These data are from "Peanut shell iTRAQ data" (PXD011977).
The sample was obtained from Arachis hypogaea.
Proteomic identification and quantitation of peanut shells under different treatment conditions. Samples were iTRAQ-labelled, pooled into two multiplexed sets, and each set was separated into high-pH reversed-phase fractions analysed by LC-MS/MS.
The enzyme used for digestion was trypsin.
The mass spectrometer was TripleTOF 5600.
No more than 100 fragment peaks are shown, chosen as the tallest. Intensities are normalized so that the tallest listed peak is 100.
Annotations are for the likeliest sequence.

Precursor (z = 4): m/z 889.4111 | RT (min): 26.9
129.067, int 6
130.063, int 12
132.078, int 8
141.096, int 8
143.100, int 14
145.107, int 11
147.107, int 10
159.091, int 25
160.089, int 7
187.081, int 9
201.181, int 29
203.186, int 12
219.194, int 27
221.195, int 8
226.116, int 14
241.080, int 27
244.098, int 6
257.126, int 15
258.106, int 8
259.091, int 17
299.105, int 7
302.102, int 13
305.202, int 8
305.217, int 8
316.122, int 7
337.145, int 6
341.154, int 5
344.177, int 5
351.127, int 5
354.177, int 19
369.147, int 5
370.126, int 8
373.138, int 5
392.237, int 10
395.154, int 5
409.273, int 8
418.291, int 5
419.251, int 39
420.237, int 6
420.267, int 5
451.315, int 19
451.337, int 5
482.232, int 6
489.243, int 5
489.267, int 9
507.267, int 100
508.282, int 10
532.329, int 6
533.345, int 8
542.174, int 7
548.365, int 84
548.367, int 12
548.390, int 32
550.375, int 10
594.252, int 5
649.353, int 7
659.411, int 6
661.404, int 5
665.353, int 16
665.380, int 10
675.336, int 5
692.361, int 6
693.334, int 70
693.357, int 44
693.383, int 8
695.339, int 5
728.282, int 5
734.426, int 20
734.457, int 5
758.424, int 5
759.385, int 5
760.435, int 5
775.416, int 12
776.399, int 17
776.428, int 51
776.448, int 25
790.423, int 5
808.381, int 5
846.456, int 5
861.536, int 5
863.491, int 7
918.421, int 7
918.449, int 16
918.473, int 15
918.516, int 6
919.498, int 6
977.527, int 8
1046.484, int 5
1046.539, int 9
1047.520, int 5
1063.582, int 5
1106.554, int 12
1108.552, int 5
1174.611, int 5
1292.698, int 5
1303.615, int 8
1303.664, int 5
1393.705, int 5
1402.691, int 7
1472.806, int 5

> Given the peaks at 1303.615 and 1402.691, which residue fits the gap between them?
Gap 99.076: valine (V), residue mass 99.068.

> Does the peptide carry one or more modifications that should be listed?
Yes (an iTRAQ 8-plex tag on the N-terminus and an iTRAQ 8-plex tag on K25).

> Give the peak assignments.
451.315 [y1 +K[iTRAQ8plex]], 548.367 [y2 +P], 734.426 [y4 +GE], 863.491 [y5 +E], 977.527 [y6 +N], 489.267 [y6^2], 1106.554 [y7 +E], 1393.705 [y9 +TW], 392.237 [b1 +[iTRAQ8plex]-S], 507.267 [b2 +D], 693.357 [b3 +W], 918.473 [b5 +PQ], 1046.539 [b6 +Q], 1303.615 [b8 +QE], 1402.691 [b9 +V], 659.411 [y3-H2O], 846.456 [y5-NH3], 675.336 [b3-H2O], 665.353 [a3], 354.177 [internal PQQ], 373.138 [internal ENE], 159.091 [imm W]

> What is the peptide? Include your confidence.
[iTRAQ8plex]-SDWPQQQEVDGEEEEATWENEGEPK[iTRAQ8plex]
P(correct): 99%
Close rivals: none

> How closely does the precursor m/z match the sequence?
From the calculated m/z, 889.4127, an error of -1.8 ppm follows.

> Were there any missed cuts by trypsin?
None.

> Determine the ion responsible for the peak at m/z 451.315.
Peak at m/z 451.315, assigned y1: the last residue (K), charge 1+.